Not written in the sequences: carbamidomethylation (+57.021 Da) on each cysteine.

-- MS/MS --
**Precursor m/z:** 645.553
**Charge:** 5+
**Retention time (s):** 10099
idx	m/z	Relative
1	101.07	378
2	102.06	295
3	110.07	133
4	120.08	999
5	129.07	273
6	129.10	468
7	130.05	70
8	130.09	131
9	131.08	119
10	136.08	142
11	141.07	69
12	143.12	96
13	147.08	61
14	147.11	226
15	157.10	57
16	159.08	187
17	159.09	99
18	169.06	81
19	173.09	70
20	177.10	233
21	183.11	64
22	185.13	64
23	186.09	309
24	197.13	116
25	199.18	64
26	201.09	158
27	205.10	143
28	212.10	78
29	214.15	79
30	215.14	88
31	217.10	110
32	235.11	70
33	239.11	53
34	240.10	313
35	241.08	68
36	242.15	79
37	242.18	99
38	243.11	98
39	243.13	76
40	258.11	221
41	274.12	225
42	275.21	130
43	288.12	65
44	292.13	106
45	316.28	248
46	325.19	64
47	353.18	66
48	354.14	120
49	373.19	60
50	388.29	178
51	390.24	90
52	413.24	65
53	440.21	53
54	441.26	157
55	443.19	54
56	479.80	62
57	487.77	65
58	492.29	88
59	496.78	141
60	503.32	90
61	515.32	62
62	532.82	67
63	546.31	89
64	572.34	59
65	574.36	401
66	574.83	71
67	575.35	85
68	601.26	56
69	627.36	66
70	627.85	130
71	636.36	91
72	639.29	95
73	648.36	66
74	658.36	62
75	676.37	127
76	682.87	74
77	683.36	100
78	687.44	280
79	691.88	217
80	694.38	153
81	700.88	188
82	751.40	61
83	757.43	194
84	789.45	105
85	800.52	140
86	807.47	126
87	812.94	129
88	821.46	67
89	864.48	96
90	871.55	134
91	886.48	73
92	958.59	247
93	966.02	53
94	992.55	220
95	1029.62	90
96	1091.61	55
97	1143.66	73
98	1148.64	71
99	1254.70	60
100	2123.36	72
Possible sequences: {"AGIIHTTIGQVGFSAEQIEQNASALIADLKK": "99%"}
Molecular formula: C142H235N39O46
Intensity explained: 83%
Backbone bonds with an ion: 26 of 30
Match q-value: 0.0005
Observed mass: 3222.729 Da
Fragment annotation: 101.07 a2, 102.06 imm. E, 110.07 imm. H, 120.08 imm. F, 129.07 b2, 129.10 y1-H2O, 130.09 y1-NH3, 131.08 SA-CO internal, 141.07 SA-H2O internal, 147.11 y1, 157.10 VG internal, 159.08 SA internal, 173.09 AE-CO internal, 177.10 GF-CO internal, 185.13 AL internal, 186.09 GQ internal, 197.13 TI-H2O internal, 201.09 AE internal, 205.10 GF internal, 214.15 a3, 215.14 TI internal, 217.10 FS-H2O internal, 235.11 FS internal, 239.11 HT internal, 240.10 EQ-H2O internal, 242.15 b3, 242.18 LK internal, 243.11 QN internal, 243.13 IE internal, 258.11 EQ internal, 274.12 GFS-H2O internal, 275.21 y2, 288.12 SAE internal, 292.13 GFS internal, 388.29 y3, 413.24 LIAD internal, 443.19 EQNA internal, 479.80 y9²⁺, 487.77 b10-H2O²⁺, 492.29 b5, 496.78 b10²⁺, 503.32 y4, 515.32 y10²⁺, 546.31 b11²⁺, 572.34 y11²⁺, 574.36 y5, 574.83 b12²⁺, 627.36 y12-H2O²⁺, 627.85 y12-NH3²⁺, 636.36 y12²⁺, 648.36 b13²⁺, 676.37 b7-H2O, 682.87 b14-H2O²⁺, 683.36 b14-NH3²⁺, 687.44 y6, 691.88 b14²⁺, 694.38 b7, 700.88 y13²⁺, 757.43 y14²⁺, 789.45 b8-H2O, 800.52 y7, 807.47 b8, 812.94 y15-NH3²⁺, 821.46 y15²⁺, 864.48 b9, 871.55 y8, 958.59 y9, 992.55 b10, 1029.62 y10, 1091.61 b11, 1143.66 y11, 1148.64 b12, 1254.70 y12-NH3

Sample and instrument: Peptides were generated by digestion with trypsin. Peptides were fragmented with HCD and the spectra were recorded on Q Exactive.